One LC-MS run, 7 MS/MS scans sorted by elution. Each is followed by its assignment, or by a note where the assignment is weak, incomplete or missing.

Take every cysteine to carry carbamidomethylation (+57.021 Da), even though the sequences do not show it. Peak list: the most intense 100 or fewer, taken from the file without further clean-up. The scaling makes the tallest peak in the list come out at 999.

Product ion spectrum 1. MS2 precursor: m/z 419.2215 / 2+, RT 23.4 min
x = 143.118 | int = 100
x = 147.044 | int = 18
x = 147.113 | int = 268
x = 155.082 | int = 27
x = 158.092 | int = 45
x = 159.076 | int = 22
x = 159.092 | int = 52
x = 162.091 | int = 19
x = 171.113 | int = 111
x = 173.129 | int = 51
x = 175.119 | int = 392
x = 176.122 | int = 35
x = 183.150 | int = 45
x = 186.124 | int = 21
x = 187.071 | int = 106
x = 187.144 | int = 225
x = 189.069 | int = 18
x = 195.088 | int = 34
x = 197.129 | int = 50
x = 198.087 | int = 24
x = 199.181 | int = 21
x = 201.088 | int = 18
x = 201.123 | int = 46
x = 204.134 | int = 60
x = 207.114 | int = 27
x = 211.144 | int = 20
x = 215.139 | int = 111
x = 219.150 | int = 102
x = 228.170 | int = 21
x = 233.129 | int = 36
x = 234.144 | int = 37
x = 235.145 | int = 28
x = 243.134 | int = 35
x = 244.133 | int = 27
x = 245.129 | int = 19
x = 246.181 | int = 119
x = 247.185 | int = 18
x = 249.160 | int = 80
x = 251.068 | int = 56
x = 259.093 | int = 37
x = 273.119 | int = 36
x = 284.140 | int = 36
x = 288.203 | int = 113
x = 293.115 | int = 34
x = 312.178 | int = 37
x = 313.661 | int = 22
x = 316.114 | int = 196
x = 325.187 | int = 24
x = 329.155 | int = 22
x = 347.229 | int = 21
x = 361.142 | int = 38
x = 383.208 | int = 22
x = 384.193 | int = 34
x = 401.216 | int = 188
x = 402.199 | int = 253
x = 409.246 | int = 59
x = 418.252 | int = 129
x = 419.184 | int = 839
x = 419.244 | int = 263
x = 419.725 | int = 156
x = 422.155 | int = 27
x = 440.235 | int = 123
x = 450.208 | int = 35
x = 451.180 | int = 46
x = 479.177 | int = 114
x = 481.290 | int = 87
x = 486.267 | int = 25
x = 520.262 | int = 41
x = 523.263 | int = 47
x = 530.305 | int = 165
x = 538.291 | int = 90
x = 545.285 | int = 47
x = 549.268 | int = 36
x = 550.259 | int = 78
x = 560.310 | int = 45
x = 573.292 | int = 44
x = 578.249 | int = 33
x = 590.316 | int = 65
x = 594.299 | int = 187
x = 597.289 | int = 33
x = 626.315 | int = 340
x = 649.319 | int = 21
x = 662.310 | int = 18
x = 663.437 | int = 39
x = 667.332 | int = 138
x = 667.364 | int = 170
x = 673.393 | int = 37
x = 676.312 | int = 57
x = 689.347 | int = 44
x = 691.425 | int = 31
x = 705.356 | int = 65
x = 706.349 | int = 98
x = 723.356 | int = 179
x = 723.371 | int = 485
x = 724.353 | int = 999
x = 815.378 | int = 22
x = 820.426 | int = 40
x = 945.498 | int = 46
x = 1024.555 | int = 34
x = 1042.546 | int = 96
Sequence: no reliable match

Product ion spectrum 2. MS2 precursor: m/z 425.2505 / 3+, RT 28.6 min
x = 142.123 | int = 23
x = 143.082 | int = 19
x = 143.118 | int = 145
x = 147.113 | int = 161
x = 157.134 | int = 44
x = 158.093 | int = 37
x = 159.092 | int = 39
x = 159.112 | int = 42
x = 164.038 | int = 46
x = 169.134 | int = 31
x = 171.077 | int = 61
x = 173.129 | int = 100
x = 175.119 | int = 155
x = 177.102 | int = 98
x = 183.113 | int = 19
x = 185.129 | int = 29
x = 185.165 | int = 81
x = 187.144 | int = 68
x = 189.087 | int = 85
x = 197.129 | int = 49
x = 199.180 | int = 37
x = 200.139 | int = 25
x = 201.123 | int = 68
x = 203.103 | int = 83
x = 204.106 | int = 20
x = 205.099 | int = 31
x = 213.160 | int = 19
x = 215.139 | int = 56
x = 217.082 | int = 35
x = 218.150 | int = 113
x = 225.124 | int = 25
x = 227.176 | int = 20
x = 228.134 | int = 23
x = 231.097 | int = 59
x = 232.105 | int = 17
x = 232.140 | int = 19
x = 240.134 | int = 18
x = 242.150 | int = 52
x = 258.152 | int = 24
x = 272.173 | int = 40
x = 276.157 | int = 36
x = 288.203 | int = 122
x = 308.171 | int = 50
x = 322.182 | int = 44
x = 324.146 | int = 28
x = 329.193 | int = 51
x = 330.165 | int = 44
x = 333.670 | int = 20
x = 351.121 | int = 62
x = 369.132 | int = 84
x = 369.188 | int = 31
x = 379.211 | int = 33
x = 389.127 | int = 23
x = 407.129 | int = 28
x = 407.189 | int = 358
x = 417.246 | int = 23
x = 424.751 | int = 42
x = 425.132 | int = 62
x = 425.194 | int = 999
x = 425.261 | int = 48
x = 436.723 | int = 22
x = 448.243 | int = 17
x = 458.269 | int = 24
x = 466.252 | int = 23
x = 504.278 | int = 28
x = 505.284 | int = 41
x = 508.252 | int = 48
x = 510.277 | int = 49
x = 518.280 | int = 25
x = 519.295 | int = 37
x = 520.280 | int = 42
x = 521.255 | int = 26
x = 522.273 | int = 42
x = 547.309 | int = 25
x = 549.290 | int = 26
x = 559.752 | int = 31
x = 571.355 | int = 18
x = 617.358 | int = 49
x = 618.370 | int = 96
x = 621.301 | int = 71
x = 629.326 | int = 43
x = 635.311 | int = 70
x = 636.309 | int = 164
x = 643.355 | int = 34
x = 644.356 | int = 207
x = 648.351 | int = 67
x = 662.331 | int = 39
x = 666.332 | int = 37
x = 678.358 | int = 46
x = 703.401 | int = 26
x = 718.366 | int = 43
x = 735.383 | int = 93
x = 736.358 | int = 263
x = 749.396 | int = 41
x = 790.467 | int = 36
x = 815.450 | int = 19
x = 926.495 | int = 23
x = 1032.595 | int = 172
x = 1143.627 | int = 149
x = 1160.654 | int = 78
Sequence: LQLEK(me)VTTEAK
Confidence: fairly high
Annotation: 1032.595 [y9+], 147.113 [y1+], 1143.627 [y10-NH3+], 218.150 [y2+], 1160.654 [y10+], 201.123 [y2-NH3+], 648.351 [y6+], 242.150 [b2+], 330.165 [y3-NH3+], 790.467 [y7+], 549.290 [y5+], 225.124 [b2-NH3+], 200.139 [y2-H2O+], 448.243 [y4+]

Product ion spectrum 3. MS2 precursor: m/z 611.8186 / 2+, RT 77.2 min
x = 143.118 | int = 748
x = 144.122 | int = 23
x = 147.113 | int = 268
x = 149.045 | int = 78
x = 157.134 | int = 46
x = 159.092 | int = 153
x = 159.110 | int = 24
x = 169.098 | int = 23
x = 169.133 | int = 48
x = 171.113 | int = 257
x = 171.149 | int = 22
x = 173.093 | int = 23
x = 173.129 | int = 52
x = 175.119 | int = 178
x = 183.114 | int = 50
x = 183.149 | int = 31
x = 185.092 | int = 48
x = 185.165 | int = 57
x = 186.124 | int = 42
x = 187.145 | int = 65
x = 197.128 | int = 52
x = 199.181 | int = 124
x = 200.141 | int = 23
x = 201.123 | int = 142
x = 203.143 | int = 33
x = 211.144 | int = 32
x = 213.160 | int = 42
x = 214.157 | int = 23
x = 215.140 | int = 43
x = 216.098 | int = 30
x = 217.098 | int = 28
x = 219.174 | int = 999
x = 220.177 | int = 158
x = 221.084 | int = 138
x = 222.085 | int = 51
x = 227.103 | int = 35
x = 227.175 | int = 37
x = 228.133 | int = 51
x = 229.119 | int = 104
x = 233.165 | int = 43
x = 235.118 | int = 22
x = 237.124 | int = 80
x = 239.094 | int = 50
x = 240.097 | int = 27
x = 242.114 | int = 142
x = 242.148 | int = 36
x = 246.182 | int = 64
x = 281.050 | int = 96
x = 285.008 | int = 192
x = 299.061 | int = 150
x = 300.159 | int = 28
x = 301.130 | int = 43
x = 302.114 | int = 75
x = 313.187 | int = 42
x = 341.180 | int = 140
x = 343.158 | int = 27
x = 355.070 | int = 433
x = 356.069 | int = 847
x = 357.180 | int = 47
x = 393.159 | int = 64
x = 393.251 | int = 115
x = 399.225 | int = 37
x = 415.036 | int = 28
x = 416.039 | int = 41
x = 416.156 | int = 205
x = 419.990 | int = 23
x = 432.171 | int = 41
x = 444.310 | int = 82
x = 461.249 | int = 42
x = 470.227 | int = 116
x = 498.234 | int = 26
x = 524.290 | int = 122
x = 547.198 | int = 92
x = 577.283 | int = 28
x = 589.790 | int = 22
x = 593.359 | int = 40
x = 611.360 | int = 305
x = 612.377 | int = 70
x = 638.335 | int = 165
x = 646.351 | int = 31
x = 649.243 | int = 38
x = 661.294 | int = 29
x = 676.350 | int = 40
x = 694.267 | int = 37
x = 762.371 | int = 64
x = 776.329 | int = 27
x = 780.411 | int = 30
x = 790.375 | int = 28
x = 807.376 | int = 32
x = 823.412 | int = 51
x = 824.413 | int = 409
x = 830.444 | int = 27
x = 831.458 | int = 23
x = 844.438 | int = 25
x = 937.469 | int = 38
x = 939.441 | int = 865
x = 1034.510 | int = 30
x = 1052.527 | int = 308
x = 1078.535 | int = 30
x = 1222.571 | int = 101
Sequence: GLIDWNMFVK
Confidence: high
Annotation: 939.441 [y7+], 143.118 [a2+], 824.413 [y6+], 1052.527 [y8+], 147.113 [y1+], 171.113 [b2+], 416.156 [internal DWN], 638.335 [y5+], 159.092 [imm. W], 524.290 [y4+], 470.227 [y7++], 393.251 [y3+], 547.198 [internal DWNM], 246.182 [y2+], 393.159 [internal NMF], 432.171 [internal WNM], 399.225 [b4+], 1034.510 [y8-H2O+], 144.122 [a2+ 13C]

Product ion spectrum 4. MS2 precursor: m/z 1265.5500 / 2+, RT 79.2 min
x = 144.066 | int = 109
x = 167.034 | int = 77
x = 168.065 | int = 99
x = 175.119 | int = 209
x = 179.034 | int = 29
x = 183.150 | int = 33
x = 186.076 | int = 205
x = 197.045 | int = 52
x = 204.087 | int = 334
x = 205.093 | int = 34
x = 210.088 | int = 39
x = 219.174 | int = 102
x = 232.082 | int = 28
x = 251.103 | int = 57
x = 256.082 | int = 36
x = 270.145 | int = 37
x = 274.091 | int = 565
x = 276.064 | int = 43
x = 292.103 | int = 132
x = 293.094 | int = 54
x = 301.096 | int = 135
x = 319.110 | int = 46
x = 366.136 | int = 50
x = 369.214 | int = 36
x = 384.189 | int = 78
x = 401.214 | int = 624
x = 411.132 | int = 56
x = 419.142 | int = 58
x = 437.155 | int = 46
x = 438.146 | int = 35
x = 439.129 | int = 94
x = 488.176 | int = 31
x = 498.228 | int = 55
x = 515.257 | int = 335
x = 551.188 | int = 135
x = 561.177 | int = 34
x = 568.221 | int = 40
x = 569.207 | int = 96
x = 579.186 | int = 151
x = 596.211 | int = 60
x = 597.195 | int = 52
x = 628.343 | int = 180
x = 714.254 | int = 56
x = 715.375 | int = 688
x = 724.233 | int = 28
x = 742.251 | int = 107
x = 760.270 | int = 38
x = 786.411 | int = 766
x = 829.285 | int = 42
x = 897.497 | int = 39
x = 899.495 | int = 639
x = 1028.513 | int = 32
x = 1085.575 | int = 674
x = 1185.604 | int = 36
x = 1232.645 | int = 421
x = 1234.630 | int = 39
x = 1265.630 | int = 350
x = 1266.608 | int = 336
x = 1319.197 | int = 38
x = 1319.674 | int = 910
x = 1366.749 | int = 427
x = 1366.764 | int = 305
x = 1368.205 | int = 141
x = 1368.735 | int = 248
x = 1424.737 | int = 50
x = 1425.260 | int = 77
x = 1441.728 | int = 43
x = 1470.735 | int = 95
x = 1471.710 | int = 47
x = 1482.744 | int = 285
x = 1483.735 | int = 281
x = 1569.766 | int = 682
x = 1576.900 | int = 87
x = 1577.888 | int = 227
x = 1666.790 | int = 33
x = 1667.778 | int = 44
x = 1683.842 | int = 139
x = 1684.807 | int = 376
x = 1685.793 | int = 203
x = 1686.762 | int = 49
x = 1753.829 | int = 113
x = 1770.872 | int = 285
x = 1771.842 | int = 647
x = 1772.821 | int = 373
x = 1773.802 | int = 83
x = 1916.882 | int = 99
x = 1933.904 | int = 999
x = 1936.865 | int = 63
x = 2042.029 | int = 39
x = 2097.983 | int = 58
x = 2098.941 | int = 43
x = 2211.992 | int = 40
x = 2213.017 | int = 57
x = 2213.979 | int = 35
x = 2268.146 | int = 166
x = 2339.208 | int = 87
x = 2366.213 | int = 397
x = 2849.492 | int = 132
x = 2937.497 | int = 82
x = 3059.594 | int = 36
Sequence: GTCN(deam)YYSNSYSFWLASLNPER
Confidence: fairly high
Lower-ranked matches: GTCNYYSN(deam)SYSFWLASLNPER (very low)
Localization is not certain.
Annotation (first sequence): 1933.904 [y16+], 1319.674 [y11+], 786.411 [y7+], 715.375 [y6+], 1569.766 [y13+], 1085.575 [y9+], 899.495 [y8+], 401.214 [y3+], 1232.645 [y10+], 515.257 [y4+], 1482.744 [y12+], 1483.735 [y12+ 13C], 175.119 [y1+], 628.343 [y5+], 579.186 [b5-H2O+], 301.096 [b3-H2O+], 1753.829 [y15-NH3+], 742.251 [b6-H2O+], 1916.882 [y16-NH3+], 569.207 [a5+], 439.129 [internal CN(deam)Y], 384.189 [y3-NH3+], 251.103 [internal YS], 498.228 [y4-NH3+], 597.195 [b5+], 319.110 [b3+], 276.064 [internal CN(deam)], 829.285 [b7-H2O+], 2211.992 [y18+], 760.270 [b6+], 1666.790 [y14-NH3+]

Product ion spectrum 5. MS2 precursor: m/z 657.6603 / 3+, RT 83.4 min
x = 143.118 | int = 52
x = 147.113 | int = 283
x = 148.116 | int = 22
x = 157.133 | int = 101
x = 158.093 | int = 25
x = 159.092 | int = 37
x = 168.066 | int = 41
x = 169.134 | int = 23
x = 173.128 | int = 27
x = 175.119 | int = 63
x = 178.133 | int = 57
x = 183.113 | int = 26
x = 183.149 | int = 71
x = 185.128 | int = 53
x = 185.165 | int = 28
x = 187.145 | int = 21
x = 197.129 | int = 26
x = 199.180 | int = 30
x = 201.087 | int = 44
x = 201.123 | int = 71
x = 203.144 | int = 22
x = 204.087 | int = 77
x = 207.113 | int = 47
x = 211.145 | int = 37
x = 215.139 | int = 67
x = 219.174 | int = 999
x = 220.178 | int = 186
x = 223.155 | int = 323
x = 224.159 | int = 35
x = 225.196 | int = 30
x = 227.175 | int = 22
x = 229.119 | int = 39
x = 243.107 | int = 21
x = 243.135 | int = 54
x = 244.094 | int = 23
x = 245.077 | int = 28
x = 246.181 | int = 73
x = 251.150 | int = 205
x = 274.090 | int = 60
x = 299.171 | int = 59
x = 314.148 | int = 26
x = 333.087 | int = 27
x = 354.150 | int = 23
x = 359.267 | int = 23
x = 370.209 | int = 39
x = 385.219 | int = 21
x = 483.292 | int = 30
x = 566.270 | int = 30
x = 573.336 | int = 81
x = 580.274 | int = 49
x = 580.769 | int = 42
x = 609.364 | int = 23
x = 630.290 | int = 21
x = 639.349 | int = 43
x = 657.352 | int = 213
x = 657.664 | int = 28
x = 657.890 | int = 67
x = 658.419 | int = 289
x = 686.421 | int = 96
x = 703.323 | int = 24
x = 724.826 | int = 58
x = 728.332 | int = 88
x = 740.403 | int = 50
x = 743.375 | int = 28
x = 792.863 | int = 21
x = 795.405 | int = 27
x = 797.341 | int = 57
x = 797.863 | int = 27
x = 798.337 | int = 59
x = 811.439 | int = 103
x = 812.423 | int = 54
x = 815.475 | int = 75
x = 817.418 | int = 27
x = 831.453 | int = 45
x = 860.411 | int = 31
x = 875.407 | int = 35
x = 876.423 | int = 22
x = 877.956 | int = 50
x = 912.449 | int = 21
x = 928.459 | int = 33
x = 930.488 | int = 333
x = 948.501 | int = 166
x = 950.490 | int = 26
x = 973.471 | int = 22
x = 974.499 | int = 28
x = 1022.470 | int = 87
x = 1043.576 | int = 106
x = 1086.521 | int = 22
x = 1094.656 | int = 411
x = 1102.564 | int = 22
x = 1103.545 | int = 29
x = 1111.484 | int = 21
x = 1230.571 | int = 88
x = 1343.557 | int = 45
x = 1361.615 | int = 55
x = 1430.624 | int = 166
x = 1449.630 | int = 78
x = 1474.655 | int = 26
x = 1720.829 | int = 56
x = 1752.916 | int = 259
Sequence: HISFQDFFHAMSYLVK at M+1
Confidence: high
Annotation: 930.488 [y8-H2O+], 223.155 [a2+], 147.113 [y1+], 251.150 [b2+], 948.501 [y8+], 1430.624 [b12-H2O+], 811.439 [y7+], 1230.571 [b10+], 728.332 [b6+], 1022.470 [b8+], 246.181 [y2+], 724.826 [b12++], 797.341 [b13-H2O++], 1361.615 [b11+], 740.403 [y6+], 580.274 [b9++], 224.159 [a2+ 13C], 875.407 [b7+], 860.411 [y14++], 743.375 [y12++], 359.267 [y3+], 609.364 [y5+], 148.116 [y1+ 13C]

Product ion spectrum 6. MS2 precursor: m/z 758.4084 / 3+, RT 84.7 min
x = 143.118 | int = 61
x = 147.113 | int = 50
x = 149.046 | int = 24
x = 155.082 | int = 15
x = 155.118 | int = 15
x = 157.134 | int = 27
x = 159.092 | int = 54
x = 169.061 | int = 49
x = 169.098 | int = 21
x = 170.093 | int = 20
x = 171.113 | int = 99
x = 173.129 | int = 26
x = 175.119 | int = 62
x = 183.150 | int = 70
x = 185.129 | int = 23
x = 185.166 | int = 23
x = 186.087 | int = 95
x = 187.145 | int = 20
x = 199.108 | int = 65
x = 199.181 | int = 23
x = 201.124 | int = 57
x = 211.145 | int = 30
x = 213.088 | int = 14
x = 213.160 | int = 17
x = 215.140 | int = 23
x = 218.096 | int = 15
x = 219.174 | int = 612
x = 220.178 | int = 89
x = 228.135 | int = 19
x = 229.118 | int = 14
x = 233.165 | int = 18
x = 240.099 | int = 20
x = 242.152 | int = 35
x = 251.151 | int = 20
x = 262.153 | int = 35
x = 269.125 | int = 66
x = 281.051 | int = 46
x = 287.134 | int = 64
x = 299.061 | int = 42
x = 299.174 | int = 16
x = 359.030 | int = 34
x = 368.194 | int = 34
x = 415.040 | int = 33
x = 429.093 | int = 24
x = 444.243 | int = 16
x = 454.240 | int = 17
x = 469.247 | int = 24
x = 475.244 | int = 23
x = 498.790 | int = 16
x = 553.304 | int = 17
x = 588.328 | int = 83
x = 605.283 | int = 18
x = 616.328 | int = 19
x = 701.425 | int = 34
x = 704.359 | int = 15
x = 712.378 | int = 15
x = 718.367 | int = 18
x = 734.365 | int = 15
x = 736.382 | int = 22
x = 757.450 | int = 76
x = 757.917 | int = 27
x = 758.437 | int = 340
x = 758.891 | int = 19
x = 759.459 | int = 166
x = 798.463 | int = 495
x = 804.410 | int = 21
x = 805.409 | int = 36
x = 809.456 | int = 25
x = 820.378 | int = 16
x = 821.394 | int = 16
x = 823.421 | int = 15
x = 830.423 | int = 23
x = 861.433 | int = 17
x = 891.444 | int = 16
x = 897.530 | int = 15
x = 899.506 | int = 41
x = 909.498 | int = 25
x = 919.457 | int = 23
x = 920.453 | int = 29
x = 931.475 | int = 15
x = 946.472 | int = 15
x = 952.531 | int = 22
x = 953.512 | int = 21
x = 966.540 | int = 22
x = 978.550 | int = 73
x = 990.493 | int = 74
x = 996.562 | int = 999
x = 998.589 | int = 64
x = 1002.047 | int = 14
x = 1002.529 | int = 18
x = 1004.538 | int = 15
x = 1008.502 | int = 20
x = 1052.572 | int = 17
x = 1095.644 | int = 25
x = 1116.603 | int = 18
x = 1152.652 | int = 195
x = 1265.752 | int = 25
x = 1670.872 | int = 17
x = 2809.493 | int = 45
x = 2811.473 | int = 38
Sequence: QTVTFTCVAIGVPTPIINWR
Confidence: fairly high
Annotation: 996.562 [y8+], 798.463 [y6+], 1152.652 [y10+], 171.113 [internal VA], 588.328 [y4+], 990.493 [b9-H2O+], 978.550 [y8-H2O+], 183.150 [internal PI-CO], 199.108 [internal PT], 175.119 [y1+], 143.118 [internal VA-CO], 201.124 [internal TV], 159.092 [imm. W], 899.506 [y7+], 242.152 [internal AIG], 701.425 [y5+], 211.145 [internal PI], 157.134 [internal AI-CO], 173.129 [internal TV-CO], 1265.752 [y11+], 1095.644 [y9+], 185.129 [internal AI], 475.244 [y3+], 1008.502 [b9+], 228.135 [internal IN], 498.790 [y8++], 820.378 [b7-H2O+], 213.088 [b2-NH3+]

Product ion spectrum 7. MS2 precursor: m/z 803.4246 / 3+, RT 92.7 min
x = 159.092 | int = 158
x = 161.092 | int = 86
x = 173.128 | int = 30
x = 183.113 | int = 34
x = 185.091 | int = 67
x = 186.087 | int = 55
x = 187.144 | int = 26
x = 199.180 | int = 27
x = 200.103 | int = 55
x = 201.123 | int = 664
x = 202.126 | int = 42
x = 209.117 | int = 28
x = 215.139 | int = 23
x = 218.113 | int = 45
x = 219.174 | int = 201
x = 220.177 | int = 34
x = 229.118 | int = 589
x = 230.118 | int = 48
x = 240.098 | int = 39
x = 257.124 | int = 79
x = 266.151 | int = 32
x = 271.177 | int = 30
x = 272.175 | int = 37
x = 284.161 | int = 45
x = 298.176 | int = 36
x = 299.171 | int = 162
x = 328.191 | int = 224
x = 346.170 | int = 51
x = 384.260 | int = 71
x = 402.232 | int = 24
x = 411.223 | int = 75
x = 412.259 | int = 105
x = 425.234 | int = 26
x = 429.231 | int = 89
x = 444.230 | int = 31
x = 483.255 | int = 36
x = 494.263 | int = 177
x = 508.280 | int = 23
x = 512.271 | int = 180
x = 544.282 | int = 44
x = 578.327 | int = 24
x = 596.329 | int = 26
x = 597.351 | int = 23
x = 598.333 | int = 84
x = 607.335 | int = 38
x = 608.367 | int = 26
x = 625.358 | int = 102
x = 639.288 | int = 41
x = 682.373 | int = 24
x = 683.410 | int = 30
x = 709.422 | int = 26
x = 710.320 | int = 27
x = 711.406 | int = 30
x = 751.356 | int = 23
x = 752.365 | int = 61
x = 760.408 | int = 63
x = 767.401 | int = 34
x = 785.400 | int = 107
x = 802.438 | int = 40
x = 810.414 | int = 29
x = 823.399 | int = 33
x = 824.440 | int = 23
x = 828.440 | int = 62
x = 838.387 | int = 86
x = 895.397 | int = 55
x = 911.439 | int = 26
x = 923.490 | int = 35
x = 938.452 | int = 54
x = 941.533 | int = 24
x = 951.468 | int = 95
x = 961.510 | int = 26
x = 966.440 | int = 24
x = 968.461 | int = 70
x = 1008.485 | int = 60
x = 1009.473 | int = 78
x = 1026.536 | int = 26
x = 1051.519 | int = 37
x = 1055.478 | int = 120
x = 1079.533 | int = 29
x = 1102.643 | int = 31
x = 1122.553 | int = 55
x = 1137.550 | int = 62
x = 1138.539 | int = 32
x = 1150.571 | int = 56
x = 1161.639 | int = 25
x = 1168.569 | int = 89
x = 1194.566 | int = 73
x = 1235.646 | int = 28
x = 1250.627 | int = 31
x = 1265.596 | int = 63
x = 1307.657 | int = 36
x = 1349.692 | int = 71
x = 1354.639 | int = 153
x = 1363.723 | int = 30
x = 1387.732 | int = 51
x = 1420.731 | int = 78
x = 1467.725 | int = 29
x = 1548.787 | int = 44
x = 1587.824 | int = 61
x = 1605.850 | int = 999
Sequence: DLVTTLGGALLWLSGHAGTQAQGAA
Confidence: high
Annotation: 201.123 [a2+], 229.118 [b2+], 328.191 [b3+], 512.271 [b5-H2O+], 299.171 [internal LGGA], 159.092 [imm. W], 1354.639 [y14+], 1055.478 [y12+], 625.358 [b6-H2O+], 1168.569 [y13+], 429.231 [b4+], 161.092 [y2+], 257.124 [internal AQG], 411.223 [b4-H2O+], 968.461 [y11+], 828.440 [b9+], 1150.571 [y13-H2O+], 186.087 [internal GGA], 200.103 [y3-H2O+], 346.170 [y4+], 218.113 [y3+], 202.126 [a2+ 13C], 923.490 [b19-H2O++], 1467.725 [y15+], 911.439 [y10+], 682.373 [b7-H2O+], 941.533 [b10+]

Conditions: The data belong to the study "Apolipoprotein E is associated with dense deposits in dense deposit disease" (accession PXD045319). The origin of the sample is Homo sapiens. Sample conditions: material: laser-microdissected glomeruli (FFPE kidney biopsy); clinical group: dense deposit disease. The enzyme used for digestion was trypsin.